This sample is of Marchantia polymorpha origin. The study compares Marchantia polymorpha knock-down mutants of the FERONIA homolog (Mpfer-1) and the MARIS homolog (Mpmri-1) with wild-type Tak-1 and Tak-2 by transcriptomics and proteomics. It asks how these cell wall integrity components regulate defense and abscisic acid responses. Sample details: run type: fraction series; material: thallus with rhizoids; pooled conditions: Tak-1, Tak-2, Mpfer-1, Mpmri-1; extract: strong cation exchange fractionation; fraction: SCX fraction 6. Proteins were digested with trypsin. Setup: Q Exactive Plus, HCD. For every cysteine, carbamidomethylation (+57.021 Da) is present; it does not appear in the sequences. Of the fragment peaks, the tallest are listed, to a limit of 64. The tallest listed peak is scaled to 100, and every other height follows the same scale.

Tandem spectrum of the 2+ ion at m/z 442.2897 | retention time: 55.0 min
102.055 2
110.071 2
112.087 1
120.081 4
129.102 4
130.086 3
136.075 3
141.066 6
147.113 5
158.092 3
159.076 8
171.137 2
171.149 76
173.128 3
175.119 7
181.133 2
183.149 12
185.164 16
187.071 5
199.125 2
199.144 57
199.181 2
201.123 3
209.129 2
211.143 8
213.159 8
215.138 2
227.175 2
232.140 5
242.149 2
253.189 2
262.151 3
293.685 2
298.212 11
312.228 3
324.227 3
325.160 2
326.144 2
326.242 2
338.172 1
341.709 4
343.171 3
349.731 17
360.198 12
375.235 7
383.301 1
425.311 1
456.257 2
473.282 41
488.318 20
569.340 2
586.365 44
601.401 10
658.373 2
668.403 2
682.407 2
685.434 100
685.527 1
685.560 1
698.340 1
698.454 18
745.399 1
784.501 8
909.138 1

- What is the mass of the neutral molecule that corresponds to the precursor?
  Neutral mass: 882.565 Da; formula: (m/z − 1.00728) × 2.

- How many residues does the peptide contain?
  It contains 8 residues.

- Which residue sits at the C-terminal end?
  The residue is arginine (R).

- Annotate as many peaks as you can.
  175.12 [y1], 232.14 [y2], 360.20 [y3], 473.28 [y4], 586.37 [y5], 293.69 [y5^2+], 685.43 [y6], 784.50 [y7], 199.14 [b2], 298.21 [b3], 158.09 [y1-NH3], 343.17 [y3-NH3], 456.26 [y4-NH3], 569.34 [y5-NH3], 668.40 [y6-NH3], 181.13 [b2-H2O], 171.15 [a2], 185.16 [VL-CO internal], 199.18 [LL-CO internal], 213.16 [VL internal], 227.18 [LL internal], 242.15 [LQ internal], 312.23 [VVL internal], 326.24 [VLL internal], 425.31 [VVLL internal], 112.09 [imm(R-NH3)]

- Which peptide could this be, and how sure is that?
  VVVLLQGR (confident)
Probably co-isolated: GEPLLLSR (2+, m/z 442.76): 187.07 [b2], 262.15 [y2], 375.24 [y3], 488.32 [y4], 601.40 [y5], 698.45 [y6]